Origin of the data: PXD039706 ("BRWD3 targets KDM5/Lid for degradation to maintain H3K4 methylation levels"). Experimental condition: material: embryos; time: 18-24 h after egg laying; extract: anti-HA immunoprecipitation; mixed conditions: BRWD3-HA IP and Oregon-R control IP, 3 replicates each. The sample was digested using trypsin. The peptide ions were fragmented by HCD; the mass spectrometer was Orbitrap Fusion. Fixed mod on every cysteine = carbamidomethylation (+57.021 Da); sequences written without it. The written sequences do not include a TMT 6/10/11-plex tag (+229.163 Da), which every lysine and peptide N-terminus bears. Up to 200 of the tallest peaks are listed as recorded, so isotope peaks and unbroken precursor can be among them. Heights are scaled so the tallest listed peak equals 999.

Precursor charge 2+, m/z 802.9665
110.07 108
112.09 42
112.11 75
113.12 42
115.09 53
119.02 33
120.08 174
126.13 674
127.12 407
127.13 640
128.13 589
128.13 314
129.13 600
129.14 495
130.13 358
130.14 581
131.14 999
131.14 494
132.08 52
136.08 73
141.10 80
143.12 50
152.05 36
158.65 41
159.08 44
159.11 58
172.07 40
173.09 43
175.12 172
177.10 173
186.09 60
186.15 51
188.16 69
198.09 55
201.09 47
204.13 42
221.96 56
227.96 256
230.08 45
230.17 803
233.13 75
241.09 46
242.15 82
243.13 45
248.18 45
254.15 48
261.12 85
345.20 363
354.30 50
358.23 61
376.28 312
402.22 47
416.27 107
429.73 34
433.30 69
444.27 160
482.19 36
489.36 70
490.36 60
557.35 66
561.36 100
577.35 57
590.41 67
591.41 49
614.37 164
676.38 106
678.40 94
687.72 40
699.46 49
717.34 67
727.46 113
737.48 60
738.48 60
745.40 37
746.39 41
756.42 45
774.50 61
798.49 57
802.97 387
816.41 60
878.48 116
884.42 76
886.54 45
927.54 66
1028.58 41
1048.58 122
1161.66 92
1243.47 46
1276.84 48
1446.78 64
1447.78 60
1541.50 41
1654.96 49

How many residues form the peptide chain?
A total of 12 residues.

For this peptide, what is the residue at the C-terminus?
That is lysine (K).

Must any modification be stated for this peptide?
No modification to report.

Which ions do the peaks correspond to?
reporter 126.13, reporter 127.12, reporter 127.13, reporter 128.13, reporter 128.13, reporter 129.13, reporter 129.14, reporter 130.13, reporter 130.14, reporter 131.14, reporter 131.14, whole tag 230.17, int GLA 242.15, b(1) 345.20, y(1) 376.28, a(2) 416.27, y(2) 433.30, b(2) 444.27, b(3) 557.35, y(4) 577.35, b(4) 614.37, y(5) 678.40, a(5) 699.46, b(5) 727.46, b(6) 798.49, y(7) 878.48, b(7) 927.54, b(8) 1028.58, y(9) 1048.58, y(10) 1161.66

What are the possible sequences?
* DVIGLAETGSGK, high, 99%

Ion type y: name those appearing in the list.
y1, y2, y4, y5, y7, y9 and y10.

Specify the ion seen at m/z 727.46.
The m/z 727.46 peak is b(5), meaning the first 5 residues (DVIGL), charge 1+.